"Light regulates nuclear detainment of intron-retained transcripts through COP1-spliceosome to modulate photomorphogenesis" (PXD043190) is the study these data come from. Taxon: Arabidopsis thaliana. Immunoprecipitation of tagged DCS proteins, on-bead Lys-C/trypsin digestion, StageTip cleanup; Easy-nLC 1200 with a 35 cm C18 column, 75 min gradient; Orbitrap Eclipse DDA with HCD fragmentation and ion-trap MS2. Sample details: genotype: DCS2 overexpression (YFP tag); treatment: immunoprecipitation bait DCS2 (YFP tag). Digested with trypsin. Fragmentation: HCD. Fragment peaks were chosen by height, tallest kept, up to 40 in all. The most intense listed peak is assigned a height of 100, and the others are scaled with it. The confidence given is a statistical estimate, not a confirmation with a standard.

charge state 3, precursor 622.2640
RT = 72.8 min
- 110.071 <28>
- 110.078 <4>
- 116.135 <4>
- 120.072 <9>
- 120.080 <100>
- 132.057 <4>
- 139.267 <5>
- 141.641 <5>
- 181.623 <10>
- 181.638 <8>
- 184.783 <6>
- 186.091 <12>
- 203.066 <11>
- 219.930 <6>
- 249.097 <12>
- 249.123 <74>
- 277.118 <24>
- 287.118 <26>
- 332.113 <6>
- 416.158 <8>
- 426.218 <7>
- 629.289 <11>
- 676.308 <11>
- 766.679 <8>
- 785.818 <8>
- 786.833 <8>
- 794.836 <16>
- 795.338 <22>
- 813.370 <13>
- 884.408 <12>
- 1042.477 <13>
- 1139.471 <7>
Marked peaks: 287.12 [y2 +HM]; 416.16 [y3 +E]; 676.31 [y5 +FL]; 813.37 [y6 +H]; 884.41 [y7 +A]; 1042.48 [y9 +GT]; 629.29 [y11 2+ +TN]; 794.84 [y14 2+ +SDE]; 277.12 [b2 +FE]; 249.12 [a2]; 203.07 [int SD]; 110.07 [Imm-H]; 120.08 [Imm-F]; 795.34 [y14 2+ isotope]
Peptide: FESDETNGTAHFLEHM, probability 99%
Elemental formula: C80H113N21O29S | Mass error: -1.7 ppm | Share of listed intensity explained: 74% | Bonds covered: 8 of 15 | Neutral mass: 1863.770 Da | Specificity: one end was not made by the enzyme | Order not shown by the fragments: F1-E2, S3-E5, T6-N7, G8-T9, F12-L13, H15-M16